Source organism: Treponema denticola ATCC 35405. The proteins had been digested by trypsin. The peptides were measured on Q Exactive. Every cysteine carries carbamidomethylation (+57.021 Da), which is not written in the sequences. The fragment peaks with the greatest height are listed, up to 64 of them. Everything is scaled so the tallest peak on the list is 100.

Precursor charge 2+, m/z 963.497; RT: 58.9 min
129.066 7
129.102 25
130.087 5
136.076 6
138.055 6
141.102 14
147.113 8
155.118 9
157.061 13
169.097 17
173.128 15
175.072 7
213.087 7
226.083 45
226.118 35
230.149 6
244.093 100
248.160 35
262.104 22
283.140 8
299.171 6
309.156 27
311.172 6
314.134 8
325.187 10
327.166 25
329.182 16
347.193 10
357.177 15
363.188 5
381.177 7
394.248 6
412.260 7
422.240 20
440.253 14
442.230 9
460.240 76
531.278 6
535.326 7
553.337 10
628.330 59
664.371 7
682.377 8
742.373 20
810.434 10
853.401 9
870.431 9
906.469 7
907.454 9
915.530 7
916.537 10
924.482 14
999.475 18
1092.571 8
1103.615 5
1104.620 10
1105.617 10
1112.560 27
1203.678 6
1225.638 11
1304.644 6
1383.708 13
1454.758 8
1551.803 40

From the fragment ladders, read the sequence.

From precursor m/z 963.497 and charge 2+, the neutral mass comes to 1924.979 Da.

Take water plus a proton (19.018) as the start and read the y series from the C-terminus:
y1 147.113: +128.095 = K
y2 248.160: +101.047 = T
y3 363.188: +115.028 = D
y4 460.240: +97.052 = P
y5 531.278: +71.038 = A
y6 628.330: +97.052 = P
y7 742.373: +114.043 = N
y8 870.431: +128.058 = Q
y9 999.475: +129.044 = E
y10 1112.560: +113.085 = L/I
y11 1225.638: +113.078 = L/I
y13 1383.708: +158.070 = a mass that would fit A + S, or G + T
y14 1454.758: +71.050 = A
y15 1551.803: +97.045 = P
Last y -> MH+ (whole peptide): 374.18 = a gap of unknown composition

b fragments, read from the N-terminus, starting with one proton (1.007):
b2 175.072: +174.065 = possibly S + S
b3 262.104: +87.032 = S

Joining the ladders at b 262.104 and y 1551.803: 113.09 = L/I

The steps fix [174.065]SLPA[158.070]LLEQNPAPDTK, where a mass stands for residues that they leave open. Each L may be isoleucine.

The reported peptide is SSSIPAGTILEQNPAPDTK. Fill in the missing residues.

Gap 174.065 -> SS (174.064)
Gap 158.070 -> GT (158.069)
Peptide mass: 1924.974 Da (calculated).

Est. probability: 0.99
Matched peaks: 129.07 internal AG | 129.10 y1-H2O | 130.09 y1-NH3 | 141.10 internal PA-CO | 147.11 y1 | 157.06 b2-H2O | 169.10 internal PA | 175.07 b2 | 213.09 internal PD | 226.12 internal PAG | 230.15 y2-H2O | 244.09 b3-H2O | 248.16 y2 | 262.10 b3 | 283.14 internal NPA | 314.13 internal PDT | 327.17 internal PAGT | 357.18 b4-H2O | 363.19 y3 | 381.18 internal PAPD | 440.25 internal PAGTI | 442.23 y4-H2O | 460.24 y4 | 531.28 y5 | 553.34 internal PAGTIL | 628.33 y6 | 742.37 y7 | 853.40 y8-NH3 | 870.43 y8 | 999.48 y9 | 1112.56 y10 | 1225.64 y11 | 1383.71 y13 | 1454.76 y14 | 1551.80 y15